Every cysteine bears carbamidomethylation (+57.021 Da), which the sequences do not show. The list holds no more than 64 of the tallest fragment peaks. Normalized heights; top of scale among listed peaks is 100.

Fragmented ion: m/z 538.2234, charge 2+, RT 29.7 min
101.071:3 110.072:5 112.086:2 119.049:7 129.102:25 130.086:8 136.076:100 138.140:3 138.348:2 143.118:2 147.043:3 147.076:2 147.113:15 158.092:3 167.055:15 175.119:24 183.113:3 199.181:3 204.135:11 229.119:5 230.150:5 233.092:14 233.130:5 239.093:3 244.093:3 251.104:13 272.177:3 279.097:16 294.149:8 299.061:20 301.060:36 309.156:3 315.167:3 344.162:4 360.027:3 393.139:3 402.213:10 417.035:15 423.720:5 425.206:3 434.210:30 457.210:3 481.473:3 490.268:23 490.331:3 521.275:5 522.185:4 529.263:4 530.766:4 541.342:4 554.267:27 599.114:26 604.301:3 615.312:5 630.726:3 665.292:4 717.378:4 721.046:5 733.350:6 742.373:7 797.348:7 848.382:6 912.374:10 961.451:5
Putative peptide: YDNEPYM(ox)K
Conf.: confident, 99%
Explained intensity: 46% | Backbone bonds with an ion: 7 of 7 | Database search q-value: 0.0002 | Source protein: Dynein heavy chain at 62B (Dhc62B, Q7KVA7) | Position in protein: 19-26 | Neutral mass: 1074.432 Da
Fragment assignments: {"129.10": "y1-H2O", "130.09": "y1-NH3", "136.08": "immonium Y", "147.11": "y1", "230.15": "y2-CH4SO", "251.10": "a2", "279.10": "b2", "294.15": "y2", "393.14": "b3", "457.21": "y3", "490.27": "y4-CH4SO", "522.19": "b4", "554.27": "y4", "665.29": "y5-H2O", "733.35": "y6-CH4SO", "797.35": "y6", "848.38": "y7-CH4SO", "912.37": "y7"}

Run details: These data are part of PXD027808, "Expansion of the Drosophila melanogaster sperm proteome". The biological material was derived from Drosophila melanogaster. Cleaved with trypsin. Instrument for these spectra: Q Exactive.